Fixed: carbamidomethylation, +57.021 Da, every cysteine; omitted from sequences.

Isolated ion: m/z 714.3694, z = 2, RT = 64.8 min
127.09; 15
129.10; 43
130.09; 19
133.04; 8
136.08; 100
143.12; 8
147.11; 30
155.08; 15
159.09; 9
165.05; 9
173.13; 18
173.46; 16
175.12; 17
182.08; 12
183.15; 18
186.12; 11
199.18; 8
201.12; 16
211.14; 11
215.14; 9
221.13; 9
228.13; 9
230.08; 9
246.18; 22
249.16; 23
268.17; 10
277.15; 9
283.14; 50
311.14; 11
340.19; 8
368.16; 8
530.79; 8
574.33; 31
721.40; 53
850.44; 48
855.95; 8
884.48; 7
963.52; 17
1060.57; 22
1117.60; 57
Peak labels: 175.12 [y1 +R] | 574.33 [y6] | 721.40 [y7 +F] | 850.44 [y8 +E] | 963.52 [y9 +L] | 1060.57 [y10 +P] | 530.79 [y10++] | 1117.60 [y11 +G] | 311.14 [b2 +FY] | 368.16 [b3 +G] | 283.14 [a2] | 127.09 [int. GP-CO] | 155.08 [int. GP] | 183.15 [int. PL-CO] | 211.14 [int. PL] | 268.17 [int. GPL] | 340.19 [int. PLE] | 136.08 [Y immonium]
Rank 1: FYGPLEFGTAGLR
Posterior probability: 99%
Other candidates: none
PTMs: none
Formula: C68H98N16O18
Monoisotopic mass: 1426.7245 Da
Precursor error: -0.2 ppm
Bonds covered: 7 of 12
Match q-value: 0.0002
Order taken from the database: F1-Y2, G8-L12

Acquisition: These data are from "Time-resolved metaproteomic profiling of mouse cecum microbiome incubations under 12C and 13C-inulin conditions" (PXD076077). The peptides come from proteins digested with trypsin. Acquisition details: instrument Orbitrap Fusion, fragmentation HCD.